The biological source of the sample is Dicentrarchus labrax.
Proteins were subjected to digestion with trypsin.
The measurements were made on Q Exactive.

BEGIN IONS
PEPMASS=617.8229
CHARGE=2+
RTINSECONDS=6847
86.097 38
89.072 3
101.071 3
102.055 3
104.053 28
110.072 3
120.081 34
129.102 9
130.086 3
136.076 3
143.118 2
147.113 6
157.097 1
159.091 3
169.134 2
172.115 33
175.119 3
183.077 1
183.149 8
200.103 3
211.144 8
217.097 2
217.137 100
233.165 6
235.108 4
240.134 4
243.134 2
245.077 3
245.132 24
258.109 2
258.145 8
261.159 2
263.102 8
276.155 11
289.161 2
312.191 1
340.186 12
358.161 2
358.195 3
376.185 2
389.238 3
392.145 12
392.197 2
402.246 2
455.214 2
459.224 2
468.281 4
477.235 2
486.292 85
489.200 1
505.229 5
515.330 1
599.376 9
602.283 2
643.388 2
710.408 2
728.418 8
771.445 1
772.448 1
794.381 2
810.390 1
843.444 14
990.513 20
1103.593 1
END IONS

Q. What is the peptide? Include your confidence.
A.
1. MLFDEIPLEK, almost certain

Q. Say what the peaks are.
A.
ion	m/z
a2	217.137
y4	486.292
Imm-L/I	86.097
Imm-F	120.081
Imm-M	104.053
b2	245.132
y8	990.513
y7	843.444
int(EIP)	340.186
int(FDE)	392.145
y2	276.155
y5	599.376
y1-H2O	129.102
int(IP)	211.144
y6	728.418
int(FD)	263.102
y2-H2O	258.145
int(IP-CO)	183.149
y1	147.113
int(LF-CO)	233.165
int(LFDE)	505.229
y4-H2O	468.281
int(FD-CO)	235.108
y3	389.238
int(DE)	245.077
y1-NH3	130.086
Imm-E	102.055
int(LFD)	376.185
int(LF)	261.159
b3	392.197
int(DEI)	358.161
y6-H2O	710.408
int(EI)	243.134
int(DEIP)	455.214
y9	1103.593